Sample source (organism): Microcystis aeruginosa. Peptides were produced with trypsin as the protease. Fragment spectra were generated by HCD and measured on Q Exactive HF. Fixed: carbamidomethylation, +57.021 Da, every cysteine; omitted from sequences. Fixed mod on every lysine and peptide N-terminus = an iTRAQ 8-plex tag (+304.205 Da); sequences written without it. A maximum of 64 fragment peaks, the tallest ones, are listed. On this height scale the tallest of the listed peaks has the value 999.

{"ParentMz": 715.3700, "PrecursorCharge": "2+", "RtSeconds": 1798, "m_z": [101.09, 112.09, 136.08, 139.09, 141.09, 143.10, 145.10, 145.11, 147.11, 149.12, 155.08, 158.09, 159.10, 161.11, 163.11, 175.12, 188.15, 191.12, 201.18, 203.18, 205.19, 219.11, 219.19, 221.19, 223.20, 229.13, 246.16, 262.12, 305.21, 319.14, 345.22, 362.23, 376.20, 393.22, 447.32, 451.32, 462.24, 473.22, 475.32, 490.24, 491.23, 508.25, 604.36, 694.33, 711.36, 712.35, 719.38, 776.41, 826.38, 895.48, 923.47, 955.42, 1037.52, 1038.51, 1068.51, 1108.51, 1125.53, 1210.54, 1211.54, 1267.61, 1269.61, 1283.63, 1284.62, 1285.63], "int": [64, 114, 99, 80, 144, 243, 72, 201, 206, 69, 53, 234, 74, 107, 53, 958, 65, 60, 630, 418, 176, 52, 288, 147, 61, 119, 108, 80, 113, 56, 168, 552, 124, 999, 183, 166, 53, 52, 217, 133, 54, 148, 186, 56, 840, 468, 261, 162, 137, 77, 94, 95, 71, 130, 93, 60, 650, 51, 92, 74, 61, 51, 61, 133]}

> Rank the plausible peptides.
GLEDGFNFAR, almost certain

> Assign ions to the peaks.
112.09: R-NH3 immonium
158.09: y1-NH3
175.12: y1
191.12: internal-FA-CO
219.11: internal-FA
229.13: y2-NH3
246.16: y2
262.12: internal-FN
305.21: cleaved tag
319.14: internal-GFN
362.23: b1
376.20: y3-NH3
393.22: y3
447.32: a2
475.32: b2
490.24: y4-NH3
604.36: b3
694.33: y6-NH3
711.36: y6
719.38: b4
776.41: b5
826.38: y7
895.48: a6
923.47: b6
955.42: y8
1037.52: b7
1068.51: y9

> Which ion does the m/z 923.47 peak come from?
The ion observed at m/z 923.47 is b6. It represents the first 6 residues (GLEDGF), charge 1+.

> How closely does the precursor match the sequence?
Against the calculated m/z of 715.3725, the error is -3.5 ppm.

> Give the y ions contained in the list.
y1, y2, y3, y6, y7, y8 and y9.

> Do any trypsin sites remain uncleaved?
It has none.